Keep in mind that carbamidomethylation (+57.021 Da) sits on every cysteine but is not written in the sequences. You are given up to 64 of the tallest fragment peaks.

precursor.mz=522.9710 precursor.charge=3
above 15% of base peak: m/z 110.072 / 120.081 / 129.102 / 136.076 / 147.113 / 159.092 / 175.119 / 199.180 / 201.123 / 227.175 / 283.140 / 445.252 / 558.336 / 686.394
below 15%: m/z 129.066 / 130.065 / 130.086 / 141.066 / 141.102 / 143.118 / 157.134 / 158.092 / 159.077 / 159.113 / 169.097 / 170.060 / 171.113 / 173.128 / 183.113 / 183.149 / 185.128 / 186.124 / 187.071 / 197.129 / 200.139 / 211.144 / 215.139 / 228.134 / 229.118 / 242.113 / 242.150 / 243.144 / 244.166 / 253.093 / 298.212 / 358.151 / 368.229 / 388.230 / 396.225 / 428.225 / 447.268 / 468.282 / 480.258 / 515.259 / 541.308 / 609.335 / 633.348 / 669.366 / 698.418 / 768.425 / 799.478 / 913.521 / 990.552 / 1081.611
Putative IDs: {"LLASTPANIQIGGGVR": "confident, 99%"}
PTMs: none
Elemental formula: C68H119N21O21
Theoretical neutral mass: 1565.8889 Da
Mass error: +1.4 ppm
From protein: 1-(5-phosphoribosyl)-5-[(5-phosphoribosylamino)methylideneamino] imidazole-4-carboxamide isomerase (hisA, B6EJ92)
Location: 68-83
Precursor neutral mass: 1565.891 Da
Interpreted peaks: {"445.252": "y5+", "558.336": "y6+", "199.180": "a2+", "686.394": "y7+", "175.119": "y1+", "227.175": "b2+", "283.140": "internal PAN", "200.139": "internal NI-CO", "388.230": "y4+", "157.134": "internal LA-CO", "143.118": "internal IG-CO", "669.366": "y7-NH3+", "169.097": "internal PA", "396.225": "internal PANI", "913.521": "y9+", "159.077": "internal AS", "141.102": "internal PA-CO", "1081.611": "y11+", "242.150": "internal IQ", "158.092": "y1-NH3+", "141.066": "internal AS-H2O", "228.134": "internal NI", "541.308": "y11++", "799.478": "y8+", "171.113": "internal IG", "185.128": "internal LA", "428.225": "y5-NH3+", "298.212": "b3+", "468.282": "b5-H2O+", "768.425": "b8+"}

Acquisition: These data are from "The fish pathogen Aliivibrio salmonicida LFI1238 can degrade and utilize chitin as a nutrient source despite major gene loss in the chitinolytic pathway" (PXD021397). In terms of species, the sample is from Aliivibrio salmonicida LFI1238. Experimental condition: strain: LFI1238; medium: minimal medium with 1% beta-chitin as sole carbon source; time: mid-exponential phase. Proteins were digested with trypsin. Mass spectrometer Q Exactive, fragmentation HCD.